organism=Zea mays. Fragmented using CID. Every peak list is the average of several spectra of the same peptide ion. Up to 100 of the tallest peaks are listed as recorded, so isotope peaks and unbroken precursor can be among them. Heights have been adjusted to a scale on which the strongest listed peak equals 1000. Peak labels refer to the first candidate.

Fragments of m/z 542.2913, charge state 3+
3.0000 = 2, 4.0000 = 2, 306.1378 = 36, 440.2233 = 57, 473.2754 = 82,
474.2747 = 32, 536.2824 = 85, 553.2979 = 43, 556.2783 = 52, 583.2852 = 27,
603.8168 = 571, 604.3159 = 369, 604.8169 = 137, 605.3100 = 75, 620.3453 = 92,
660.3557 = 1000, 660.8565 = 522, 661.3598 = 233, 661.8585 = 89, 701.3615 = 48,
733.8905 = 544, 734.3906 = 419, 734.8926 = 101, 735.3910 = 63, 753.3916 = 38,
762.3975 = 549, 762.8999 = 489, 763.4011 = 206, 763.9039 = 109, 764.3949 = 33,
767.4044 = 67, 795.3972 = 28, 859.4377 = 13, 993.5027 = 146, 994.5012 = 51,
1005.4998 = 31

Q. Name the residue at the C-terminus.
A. R (arginine).

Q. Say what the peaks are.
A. 473.28 [y4]; 620.35 [y5]; 767.40 [y6]; 993.50 [y8]; 603.82 [y10 2+]; 660.36 [y11 2+]; 733.89 [y12 2+]; 762.40 [y13 2+]; 306.14 [b3]; 1005.50 [b9]; 753.39 [y13-H2O 2+]; 536.28 [prec-H2O 3+]; 440.22 [int(GRPE)]; 474.27 [int(FLGR)]; 604.32 [y10 2+ isotope]; 604.82 [y10 2+ 2nd isotope]; 605.31 [y10 2+ 3rd isotope]; 660.86 [y11 2+ isotope]; 661.36 [y11 2+ 2nd isotope]; 661.86 [y11 2+ 3rd isotope]; 734.39 [y12 2+ isotope]; 734.89 [y12 2+ 2nd isotope]; 735.39 [y12 2+ 3rd isotope]; 762.90 [y13 2+ isotope]; 763.40 [y13 2+ 2nd isotope]; 763.90 [y13 2+ 3rd isotope]; 994.50 [y8 isotope]

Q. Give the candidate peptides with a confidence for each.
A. {"TGFLGRPEFFNALR": 0.99}

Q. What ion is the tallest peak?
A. The signal at m/z 660.3557 corresponds to y11 2+, namely the last 11 residues (LGRPEFFNALR), charge 2+.